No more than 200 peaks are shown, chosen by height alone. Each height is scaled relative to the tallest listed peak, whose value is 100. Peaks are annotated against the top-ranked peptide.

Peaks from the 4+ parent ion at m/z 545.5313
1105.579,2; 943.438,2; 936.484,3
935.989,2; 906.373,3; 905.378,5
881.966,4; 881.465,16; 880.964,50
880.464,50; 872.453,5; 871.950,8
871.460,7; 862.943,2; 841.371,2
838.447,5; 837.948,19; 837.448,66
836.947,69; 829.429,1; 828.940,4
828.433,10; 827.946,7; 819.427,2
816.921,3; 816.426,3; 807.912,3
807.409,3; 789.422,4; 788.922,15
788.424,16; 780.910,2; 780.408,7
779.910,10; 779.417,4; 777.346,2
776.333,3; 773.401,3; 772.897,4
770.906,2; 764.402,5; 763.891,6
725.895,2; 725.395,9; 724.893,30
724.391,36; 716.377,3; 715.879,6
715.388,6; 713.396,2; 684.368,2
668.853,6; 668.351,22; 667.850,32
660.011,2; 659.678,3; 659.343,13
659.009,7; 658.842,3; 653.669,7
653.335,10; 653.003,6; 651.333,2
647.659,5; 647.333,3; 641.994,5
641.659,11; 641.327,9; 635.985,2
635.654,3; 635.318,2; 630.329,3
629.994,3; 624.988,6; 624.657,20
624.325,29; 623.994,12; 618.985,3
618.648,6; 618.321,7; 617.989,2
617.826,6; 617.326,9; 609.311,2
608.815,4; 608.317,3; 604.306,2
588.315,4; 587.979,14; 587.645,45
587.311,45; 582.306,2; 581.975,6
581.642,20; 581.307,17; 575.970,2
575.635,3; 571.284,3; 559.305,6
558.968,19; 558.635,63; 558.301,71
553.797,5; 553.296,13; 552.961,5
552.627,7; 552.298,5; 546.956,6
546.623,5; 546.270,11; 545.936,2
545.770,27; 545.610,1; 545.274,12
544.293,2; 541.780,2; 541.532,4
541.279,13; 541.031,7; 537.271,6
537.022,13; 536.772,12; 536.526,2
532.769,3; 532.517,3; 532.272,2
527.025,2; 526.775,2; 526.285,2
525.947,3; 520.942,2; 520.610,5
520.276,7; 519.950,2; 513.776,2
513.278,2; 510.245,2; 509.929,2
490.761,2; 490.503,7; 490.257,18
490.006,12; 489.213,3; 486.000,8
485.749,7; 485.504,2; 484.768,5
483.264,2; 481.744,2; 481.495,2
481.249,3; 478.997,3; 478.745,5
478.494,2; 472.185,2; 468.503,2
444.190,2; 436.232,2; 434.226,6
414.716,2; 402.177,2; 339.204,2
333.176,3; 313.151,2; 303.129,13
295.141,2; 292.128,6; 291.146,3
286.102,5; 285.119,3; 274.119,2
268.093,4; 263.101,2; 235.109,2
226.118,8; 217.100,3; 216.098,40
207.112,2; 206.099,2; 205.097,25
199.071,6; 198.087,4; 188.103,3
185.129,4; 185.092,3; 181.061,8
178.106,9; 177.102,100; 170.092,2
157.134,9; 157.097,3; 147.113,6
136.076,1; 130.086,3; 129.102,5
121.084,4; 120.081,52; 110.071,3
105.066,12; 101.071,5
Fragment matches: 147.113 y1, 333.176 y3, 434.226 y4, 571.284 y5, 684.368 y6, 484.768 y8++, 1105.579 y9, 553.296 y9++, 617.326 y10++, 667.850 y11++, 724.391 y12++, 483.264 y12+++, 788.424 y13++, 525.947 y13+++, 836.947 y14++, 558.301 y14+++, 880.464 y15++, 587.311 y15+++, 629.994 y16+++, 659.009 y17+++, 205.097 b2, 292.128 b3, 635.318 b17+++, 129.102 y1-H2O, 130.086 y1-NH3, 608.317 y10-H2O++, 608.815 y10-NH3++, 658.842 y11-H2O++, 659.343 y11-NH3++, 715.388 y12-H2O++, 715.879 y12-NH3++, 779.417 y13-H2O++, 779.910 y13-NH3++, 827.946 y14-H2O++, 828.433 y14-NH3++, 871.460 y15-H2O++, 871.950 y15-NH3++, 274.119 b3-H2O, 402.177 b4-H2O, 489.213 b5-H2O, 177.102 a2, 541.031 p-H2O++++, 541.279 p-NH3++++, 157.097 int. SP-CO, 185.092 int. SP, 188.103 int. SQ-CO, 198.087 int. SQ-H2O, 207.112 int. FS-CO, 216.098 int. SQ, 217.100 int. FS-H2O, 226.118 int. PQ, 235.109 int. FS, 285.119 int. SQS-H2O, 295.141 int. QSP-H2O, 303.129 int. SQS, 313.151 int. QSP, 339.204 int. PQL, 101.071 Imm-Q, 110.071 Imm-H, 120.081 Imm-F, 121.084 Imm-F iso1, 178.106 a2 iso1, 206.099 b2 iso1, 526.285 y13+++ iso1, 541.532 p-NH3++++ iso1, 541.780 p-NH3++++ iso2, 553.797 y9++ iso1, 558.635 y14+++ iso1, 558.968 y14+++ iso2, 559.305 y14+++ iso3, 587.645 y15+++ iso1, 587.979 y15+++ iso2, 588.315 y15+++ iso3, 609.311 y10-NH3++ iso1, 617.826 y10++ iso1, 618.321 y10++ iso2, 630.329 y16+++ iso1, 635.654 b17+++ iso1, 635.985 b17+++ iso2, 668.351 y11++ iso1, 668.853 y11++ iso2, 716.377 y12-NH3++ iso1, 724.893 y12++ iso1, 725.395 y12++ iso2, 725.895 y12++ iso3, 780.408 y13-NH3++ iso1, 780.910 y13-NH3++ iso2, 788.922 y13++ iso1, 789.422 y13++ iso2, 828.940 y14-NH3++ iso1, 829.429 y14-NH3++ iso2, 837.448 y14++ iso1, 837.948 y14++ iso2, 838.447 y14++ iso3, 872.453 y15-NH3++ iso1, 880.964 y15++ iso1, 881.465 y15++ iso2, 881.966 y15++ iso3
Potential peptides:
1) GFSQSPQLTQHQRIHTGEK (confidence 0.99)
Mods: none
Elemental formula: C93H147N31O30
Error: +1.4 ppm
Explained intensity: 70%
Bond coverage: 16 of 18

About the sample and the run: Experimental condition: run type: standard; material: synthetic tryptic peptide pool. Fragmentation: HCD; instrument: Orbitrap Fusion ETD. Material: synthetic peptides.